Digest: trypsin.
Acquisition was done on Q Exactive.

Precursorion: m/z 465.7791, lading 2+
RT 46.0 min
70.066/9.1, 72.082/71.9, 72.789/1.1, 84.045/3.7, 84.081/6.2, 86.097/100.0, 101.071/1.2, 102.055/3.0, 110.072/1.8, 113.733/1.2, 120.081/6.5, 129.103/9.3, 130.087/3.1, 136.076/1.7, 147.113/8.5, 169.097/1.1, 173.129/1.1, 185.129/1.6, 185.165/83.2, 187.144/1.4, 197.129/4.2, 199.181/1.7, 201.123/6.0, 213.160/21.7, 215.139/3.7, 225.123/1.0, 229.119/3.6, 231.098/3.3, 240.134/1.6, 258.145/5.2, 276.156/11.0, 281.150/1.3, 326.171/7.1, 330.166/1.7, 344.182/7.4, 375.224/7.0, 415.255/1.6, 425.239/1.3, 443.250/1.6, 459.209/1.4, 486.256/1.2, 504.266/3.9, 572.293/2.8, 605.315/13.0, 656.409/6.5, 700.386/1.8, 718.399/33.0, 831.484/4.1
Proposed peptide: VILTEVEK (0.99)
Modifications: none | Chemical formula: C42H75N9O14 | Precursor mass error: +0.3 ppm | Matched intensity: 91% | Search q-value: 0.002 | Observed mass: 929.544 Da | Order not shown by the fragments: none
Assignments:
* 147.113 = y1+
* 276.156 = y2+
* 375.224 = y3+
* 504.266 = y4+
* 605.315 = y5+
* 718.399 = y6+
* 831.484 = y7+
* 213.160 = b2+
* 129.103 = y1-H2O+
* 130.087 = y1-NH3+
* 258.145 = y2-H2O+
* 486.256 = y4-H2O+
* 700.386 = y6-H2O+
* 185.165 = a2+
* 187.144 = internal LT-CO
* 197.129 = internal LT-H2O
* 201.123 = internal EV-CO
* 215.139 = internal LT
* 229.119 = internal EV
* 231.098 = internal TE
* 326.171 = internal LTE-H2O
* 330.166 = internal TEV
* 344.182 = internal LTE
* 443.250 = internal LTEV
* 459.209 = internal TEVE
* 72.082 = imm V
* 84.045 = imm E-H2O
* 84.081 = imm K-NH3
* 86.097 = imm L/I
* 102.055 = imm E